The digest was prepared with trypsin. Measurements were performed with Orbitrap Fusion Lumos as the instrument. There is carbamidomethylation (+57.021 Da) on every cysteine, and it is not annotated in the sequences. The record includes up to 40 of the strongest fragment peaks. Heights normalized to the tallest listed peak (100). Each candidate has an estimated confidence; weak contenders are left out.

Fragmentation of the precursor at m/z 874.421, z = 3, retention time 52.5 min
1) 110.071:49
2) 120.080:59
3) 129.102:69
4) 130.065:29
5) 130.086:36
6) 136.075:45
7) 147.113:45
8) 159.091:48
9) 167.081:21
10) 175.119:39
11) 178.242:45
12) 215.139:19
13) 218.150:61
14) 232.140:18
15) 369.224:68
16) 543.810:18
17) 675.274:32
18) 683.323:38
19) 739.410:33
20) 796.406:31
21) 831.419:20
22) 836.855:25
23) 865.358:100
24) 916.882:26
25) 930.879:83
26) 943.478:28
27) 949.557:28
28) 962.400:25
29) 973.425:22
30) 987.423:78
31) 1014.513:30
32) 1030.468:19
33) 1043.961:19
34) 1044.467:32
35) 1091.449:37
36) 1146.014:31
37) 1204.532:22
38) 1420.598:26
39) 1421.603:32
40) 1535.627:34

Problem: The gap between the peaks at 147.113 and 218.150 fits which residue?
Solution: The step is 71.037; alanine (A) has residue mass 71.037 and matches it.

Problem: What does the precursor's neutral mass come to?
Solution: 2620.241 Da, which is the difference m/z − 1.00728 multiplied by 3.

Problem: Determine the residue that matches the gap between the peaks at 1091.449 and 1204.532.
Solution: Spacing 113.083 -> leucine or isoleucine (L/I), residue mass 113.084.

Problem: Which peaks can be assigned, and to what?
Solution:
* 147.113 = y1 +K
* 218.150 = y2 +A
* 949.557 = y9
* 543.810 = y10²⁺ +H
* 675.274 = b5
* 962.400 = b7 +TW
* 1091.449 = b8 +E
* 1204.532 = b9 +L
* 1420.598 = b11 +TD
* 1535.627 = b12 +D
* 836.855 = b13²⁺ +H
* 865.358 = b14²⁺ +G
* 930.879 = b15²⁺ +M
* 987.423 = b16²⁺ +L
* 1043.961 = b17²⁺ +I
* 1146.014 = b19²⁺ +FG
* 129.102 = y1-H2O
* 130.086 = y1-NH3
* 215.139 = int. LT
* 110.071 = H immonium
* 120.080 = F immonium
* 136.075 = Y immonium
* 159.091 = W immonium
* 1044.467 = b17²⁺ M+1
* 1421.603 = b11 M+1

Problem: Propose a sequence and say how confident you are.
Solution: [Gln->pyro-Glu]-QERYDTWELTDDHGMLIFGIAK
Match confidence: 0.90

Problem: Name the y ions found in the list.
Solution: y1, y2, y9 and y10.

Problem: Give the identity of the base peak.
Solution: Peak at m/z 865.358, assigned b14²⁺: the first 14 residues (QERYDTWELTDDHG), charge 2+.

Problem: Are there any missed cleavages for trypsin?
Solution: Missed cleavages: 1; C-terminal to R3.